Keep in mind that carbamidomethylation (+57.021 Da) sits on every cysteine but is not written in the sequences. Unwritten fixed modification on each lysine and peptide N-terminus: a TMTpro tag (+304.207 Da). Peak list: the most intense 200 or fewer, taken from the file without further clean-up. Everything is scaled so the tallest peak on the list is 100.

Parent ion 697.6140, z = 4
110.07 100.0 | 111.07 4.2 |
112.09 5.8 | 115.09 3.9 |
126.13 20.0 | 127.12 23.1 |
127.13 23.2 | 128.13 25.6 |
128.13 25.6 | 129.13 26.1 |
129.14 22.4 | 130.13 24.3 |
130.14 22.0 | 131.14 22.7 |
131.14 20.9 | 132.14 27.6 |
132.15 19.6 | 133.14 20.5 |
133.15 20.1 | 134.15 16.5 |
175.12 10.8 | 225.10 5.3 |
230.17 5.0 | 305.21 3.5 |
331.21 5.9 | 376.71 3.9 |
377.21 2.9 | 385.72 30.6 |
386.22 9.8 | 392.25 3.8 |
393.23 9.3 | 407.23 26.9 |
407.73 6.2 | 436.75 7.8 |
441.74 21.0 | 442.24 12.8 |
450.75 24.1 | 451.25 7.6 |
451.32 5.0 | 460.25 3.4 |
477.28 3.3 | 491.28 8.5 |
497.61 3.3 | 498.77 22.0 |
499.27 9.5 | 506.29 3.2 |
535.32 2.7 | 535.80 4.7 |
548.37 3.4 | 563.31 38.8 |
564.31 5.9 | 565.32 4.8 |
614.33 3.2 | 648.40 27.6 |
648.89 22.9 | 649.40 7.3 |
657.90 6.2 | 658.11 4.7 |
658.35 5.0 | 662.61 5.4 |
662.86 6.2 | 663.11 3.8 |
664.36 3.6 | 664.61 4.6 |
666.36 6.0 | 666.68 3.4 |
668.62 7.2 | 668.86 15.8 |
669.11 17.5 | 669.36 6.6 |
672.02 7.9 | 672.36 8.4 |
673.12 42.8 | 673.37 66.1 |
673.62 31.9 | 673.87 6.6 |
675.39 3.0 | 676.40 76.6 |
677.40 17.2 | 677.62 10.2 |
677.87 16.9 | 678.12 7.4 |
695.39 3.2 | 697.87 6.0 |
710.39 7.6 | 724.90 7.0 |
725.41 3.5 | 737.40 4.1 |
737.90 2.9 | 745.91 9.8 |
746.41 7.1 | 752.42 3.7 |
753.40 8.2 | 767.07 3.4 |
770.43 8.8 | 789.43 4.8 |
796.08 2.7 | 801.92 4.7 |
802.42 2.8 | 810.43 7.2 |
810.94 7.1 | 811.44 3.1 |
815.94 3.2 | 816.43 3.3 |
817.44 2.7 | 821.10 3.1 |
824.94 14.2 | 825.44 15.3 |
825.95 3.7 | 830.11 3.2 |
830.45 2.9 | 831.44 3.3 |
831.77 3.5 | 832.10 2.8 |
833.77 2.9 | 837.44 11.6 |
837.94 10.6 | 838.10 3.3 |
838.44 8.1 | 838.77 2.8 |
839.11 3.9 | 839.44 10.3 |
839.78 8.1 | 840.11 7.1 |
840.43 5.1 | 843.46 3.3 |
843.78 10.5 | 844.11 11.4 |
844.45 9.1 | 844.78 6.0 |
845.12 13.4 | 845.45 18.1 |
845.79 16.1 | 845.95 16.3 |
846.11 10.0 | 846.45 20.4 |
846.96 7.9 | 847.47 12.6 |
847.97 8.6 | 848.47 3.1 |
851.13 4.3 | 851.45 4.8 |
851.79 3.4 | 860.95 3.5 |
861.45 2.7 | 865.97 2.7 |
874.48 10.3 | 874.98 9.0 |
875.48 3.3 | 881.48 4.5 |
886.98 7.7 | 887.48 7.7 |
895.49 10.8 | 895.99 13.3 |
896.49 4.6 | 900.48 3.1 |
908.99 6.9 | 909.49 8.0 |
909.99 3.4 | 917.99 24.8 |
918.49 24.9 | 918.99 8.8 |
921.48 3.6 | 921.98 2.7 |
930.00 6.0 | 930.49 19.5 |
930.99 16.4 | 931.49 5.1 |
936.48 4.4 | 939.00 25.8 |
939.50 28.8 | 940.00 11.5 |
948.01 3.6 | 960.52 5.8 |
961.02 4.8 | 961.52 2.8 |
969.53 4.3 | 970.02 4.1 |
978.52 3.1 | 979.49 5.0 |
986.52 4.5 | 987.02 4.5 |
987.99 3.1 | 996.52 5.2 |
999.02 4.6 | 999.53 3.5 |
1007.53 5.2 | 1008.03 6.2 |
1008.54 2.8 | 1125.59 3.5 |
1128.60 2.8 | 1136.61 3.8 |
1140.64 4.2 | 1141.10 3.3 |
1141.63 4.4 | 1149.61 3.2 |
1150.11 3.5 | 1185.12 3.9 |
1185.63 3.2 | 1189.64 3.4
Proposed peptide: SGGGLHSVAEGVRLS(+79.97)PEPGREGVR - secure
PTMs: phosphorylation on S15; Molecular formula: C108[13C]7H193N36[15N]2O40P; Theoretical neutral mass: 2786.4149 Da; Bond coverage: 13 of 23; From protein: Box C/D snoRNA protein 1 (ZNHIT6, Q9NWK9); Location: 11-34; Neutral mass: 2786.427 Da
Ions assigned:
m/z 110.07: H immonium
m/z 111.07: H immonium 13C
m/z 112.09: R-NH3 immonium
m/z 126.13: reporter
m/z 127.12: reporter
m/z 127.13: reporter
m/z 128.13: reporter
m/z 128.13: reporter
m/z 129.13: reporter
m/z 129.14: reporter
m/z 130.13: reporter
m/z 130.14: reporter
m/z 131.14: reporter
m/z 131.14: reporter
m/z 132.14: reporter
m/z 132.15: reporter
m/z 133.14: reporter
m/z 133.15: reporter
m/z 134.15: reporter
m/z 175.12: y1
m/z 225.10: internal-HS
m/z 305.21: intact tag
m/z 331.21: y3
m/z 376.71: y7-H2O++
m/z 377.21: y7-NH3++
m/z 385.72: y7++
m/z 386.22: y7++ 13C
m/z 392.25: b1
m/z 407.23: b6++
m/z 407.73: b6++ 13C
m/z 441.74: b7-H2O++
m/z 442.24: y4-H2O
m/z 450.75: b7++
m/z 451.25: b7++ 13C
m/z 460.25: y4
m/z 491.28: b8-H2O++
m/z 498.77: y9++
m/z 499.27: y9++ 13C
m/z 506.29: b3
m/z 535.32: a4
m/z 535.80: b9++
m/z 563.31: b4
m/z 564.31: b4 13C
m/z 648.40: a5
m/z 649.40: a5 13C
m/z 673.12: precursor-H3PO4++++
m/z 673.37: y6
m/z 676.40: b5
m/z 677.40: b5 13C
m/z 745.91: y14-H3PO4++
m/z 746.41: y14-H3PO4++ 13C
m/z 752.42: y7-H2O
m/z 753.40: y7-NH3
m/z 770.43: y7
m/z 810.43: y15-H3PO4++
m/z 810.94: y15-H3PO4++ 13C
m/z 811.44: y15-H3PO4++ 13C2
m/z 847.47: b15-H3PO4++
m/z 847.97: b15-H3PO4++ 13C
m/z 848.47: b15-H3PO4++ 13C2
m/z 895.49: y17-H3PO4++
m/z 895.99: b16-H3PO4++
m/z 896.49: b16-H3PO4++ 13C
m/z 900.48: b7
m/z 939.00: y18-H3PO4++
m/z 939.50: y18-H3PO4++ 13C
m/z 940.00: y18-H3PO4++ 13C2
m/z 960.52: b17-H3PO4++
m/z 961.02: b17-H3PO4++ 13C
m/z 961.52: b17-H3PO4++ 13C2
m/z 978.52: y9-H2O
m/z 979.49: y9-NH3
m/z 987.99: y18++
m/z 996.52: y9
m/z 1007.53: y19-H3PO4++
m/z 1008.03: y19-H3PO4++ 13C
m/z 1008.54: y19-H3PO4++ 13C2
m/z 1149.61: y23-H3PO4++
m/z 1150.11: y23-H3PO4++ 13C

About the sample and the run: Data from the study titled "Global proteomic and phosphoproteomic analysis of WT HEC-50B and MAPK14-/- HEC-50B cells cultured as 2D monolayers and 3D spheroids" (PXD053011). The sample originates from Homo sapiens. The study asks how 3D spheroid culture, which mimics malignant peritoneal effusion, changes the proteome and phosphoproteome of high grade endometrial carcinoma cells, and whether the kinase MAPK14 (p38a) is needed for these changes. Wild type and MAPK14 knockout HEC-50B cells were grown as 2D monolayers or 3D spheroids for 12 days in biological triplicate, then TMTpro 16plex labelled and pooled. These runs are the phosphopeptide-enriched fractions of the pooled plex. Sample details: strain: HEC-50B; material: cells; time: 12 days culture; extract: phosphopeptides (Fe-NTA enrichment); mixed conditions: wild type and MAPK14 knockout, 2D monolayer and 3D spheroid; fraction: 3. Enzyme used for proteolysis: trypsin. Acquisition: HCD on Orbitrap Exploris 480.